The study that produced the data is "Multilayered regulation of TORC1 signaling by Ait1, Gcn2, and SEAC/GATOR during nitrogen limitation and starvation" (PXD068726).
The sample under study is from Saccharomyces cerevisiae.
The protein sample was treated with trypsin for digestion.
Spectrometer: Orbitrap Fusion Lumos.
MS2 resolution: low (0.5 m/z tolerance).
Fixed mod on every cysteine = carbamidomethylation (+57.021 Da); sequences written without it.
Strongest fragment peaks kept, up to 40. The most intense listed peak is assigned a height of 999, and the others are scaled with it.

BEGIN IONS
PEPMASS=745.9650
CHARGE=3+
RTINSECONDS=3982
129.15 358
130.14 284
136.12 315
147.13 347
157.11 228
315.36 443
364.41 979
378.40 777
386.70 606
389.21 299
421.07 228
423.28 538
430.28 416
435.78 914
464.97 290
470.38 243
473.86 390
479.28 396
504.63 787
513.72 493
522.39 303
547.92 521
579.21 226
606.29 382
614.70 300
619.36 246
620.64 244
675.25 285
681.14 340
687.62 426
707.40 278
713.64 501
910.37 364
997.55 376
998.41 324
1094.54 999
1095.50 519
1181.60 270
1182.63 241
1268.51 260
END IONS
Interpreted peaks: {"147.13": "y1+", "389.21": "y3+", "619.36": "y5+", "910.37": "y7+", "997.55": "y8+", "1094.54": "y9+", "547.92": "y9++", "1181.60": "y10+", "1268.51": "y11+", "620.64": "b10++", "129.15": "y1-H2O+", "378.40": "b6-H3PO4++", "435.78": "b7-H3PO4++", "479.28": "b8-H3PO4++", "614.70": "b11-H3PO4++", "464.97": "b12-H3PO4+++", "713.64": "precursor-H3PO4+++", "136.12": "imm. Y", "1095.50": "y9+ 13C", "1182.63": "y10+ 13C"}
Best hit: T(ph)RS(ph)NPHDSSPSYQDDLEK - fairly confident, 95%
Modified residues: phosphorylation on T1 and phosphorylation on S3
Mass error: +9.5 ppm
Intensity explained: 51%
Source protein: Epsin-2 (ENT2, Q05785)
Measured neutral mass: 2234.873 Da
Order taken from the database: T1-D7, Y12-Q13, L16-E17